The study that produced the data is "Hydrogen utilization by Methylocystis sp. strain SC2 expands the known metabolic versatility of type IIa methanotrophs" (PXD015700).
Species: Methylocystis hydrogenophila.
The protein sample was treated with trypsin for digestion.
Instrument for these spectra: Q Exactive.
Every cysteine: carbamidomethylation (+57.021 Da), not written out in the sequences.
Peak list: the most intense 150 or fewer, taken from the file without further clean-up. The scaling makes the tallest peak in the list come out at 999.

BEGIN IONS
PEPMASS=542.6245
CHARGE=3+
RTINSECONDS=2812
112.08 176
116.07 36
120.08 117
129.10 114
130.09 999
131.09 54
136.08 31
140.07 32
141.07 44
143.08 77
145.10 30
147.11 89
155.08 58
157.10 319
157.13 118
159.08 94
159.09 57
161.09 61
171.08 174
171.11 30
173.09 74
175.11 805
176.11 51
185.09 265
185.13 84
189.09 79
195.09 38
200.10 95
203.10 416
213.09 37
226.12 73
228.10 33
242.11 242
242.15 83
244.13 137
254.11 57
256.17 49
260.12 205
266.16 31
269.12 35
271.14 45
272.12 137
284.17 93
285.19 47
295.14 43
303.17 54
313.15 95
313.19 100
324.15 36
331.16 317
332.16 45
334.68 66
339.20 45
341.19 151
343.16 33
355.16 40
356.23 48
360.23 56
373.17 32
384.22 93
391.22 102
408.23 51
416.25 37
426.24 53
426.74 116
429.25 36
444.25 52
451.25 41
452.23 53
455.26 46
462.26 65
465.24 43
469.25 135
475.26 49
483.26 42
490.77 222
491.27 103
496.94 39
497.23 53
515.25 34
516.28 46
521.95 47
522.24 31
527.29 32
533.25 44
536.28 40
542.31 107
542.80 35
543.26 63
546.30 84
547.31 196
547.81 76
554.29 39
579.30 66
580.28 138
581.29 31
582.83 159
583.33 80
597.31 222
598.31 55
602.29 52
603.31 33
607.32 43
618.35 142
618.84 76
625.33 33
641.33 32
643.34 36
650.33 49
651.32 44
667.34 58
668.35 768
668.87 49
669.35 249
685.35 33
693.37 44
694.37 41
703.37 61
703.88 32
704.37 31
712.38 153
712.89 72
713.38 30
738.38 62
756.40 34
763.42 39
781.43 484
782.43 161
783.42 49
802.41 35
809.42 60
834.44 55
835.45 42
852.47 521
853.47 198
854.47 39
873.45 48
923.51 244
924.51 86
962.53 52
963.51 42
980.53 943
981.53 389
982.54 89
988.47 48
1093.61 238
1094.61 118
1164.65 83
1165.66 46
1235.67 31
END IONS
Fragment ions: y1-H2O+ 129.10 | y1-NH3+ 130.09 | y1-NH3+ M+1 131.09 | AA internal 143.08 | TA-CO internal 145.10 | y1+ 147.11 | TA-H2O internal 155.08 | AL-CO internal 157.13 | TS-CO internal 161.09 | TS-H2O internal 171.08 | LG internal 171.11 | TA internal 173.09 | a2+ 175.11 | a2+ M+1 176.11 | b2-H2O+ 185.09 | AL internal 185.13 | TS internal 189.09 | GH internal 195.09 | AQ internal 200.10 | b2+ 203.10 | TAA-H2O internal 226.12 | STA-H2O internal 242.11 | ALG internal 242.15 | TAA internal 244.13 | AAL internal 256.17 | STA internal 260.12 | y2-H2O+ 266.16 | b3-H2O+ 272.12 | y2+ 284.17 | LAQ internal 313.19 | STAA internal 331.16 | STAA internal M+1 332.16 | y6++ 334.68 | y3+ 341.19 | b4-H2O+ 373.17 | ALAQ internal 384.22 | y7++ 391.22 | y8++ 426.74 | y9++ 462.26 | y4+ 469.25 | y10++ 490.77 | y10++ M+1 491.27 | y11++ 547.31 | y11++ M+1 547.81 | y5-NH3+ 580.28 | y12++ 582.83 | y12++ M+1 583.33 | y5+ 597.31 | y5+ M+1 598.31 | y13++ 618.35 | y13++ M+1 618.84 | y6-NH3+ 651.32 | y6+ 668.35 | y14++ 668.87 | y6+ M+1 669.35 | b8-H2O+ 685.35 | y15++ 712.38 | y15++ M+1 712.89 | y15++ M+2 713.38 | y7+ 781.43 | y7+ M+1 782.43 | y8+ 852.47 | y8+ M+1 853.47 | y8+ M+2 854.47 | y9+ 923.51 | y9+ M+1 924.51 | y10+ 980.53 | y10+ M+1 981.53 | y10+ M+2 982.54 | y11+ 1093.61 | y11+ M+1 1094.61 | y12+ 1164.65 | y12+ M+1 1165.66
Best match: TTSTAALGAALAQQGHK
Confidence: very high
Modified residues: none
Chemical formula: C68H116N22O24
Calculated mass: 1624.8533 Da
Backbone bonds with an ion: 15 of 16
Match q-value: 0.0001
Protein match: Septum site-determining protein MinD (minD, A0A3G8M882)
Position in protein: 17-33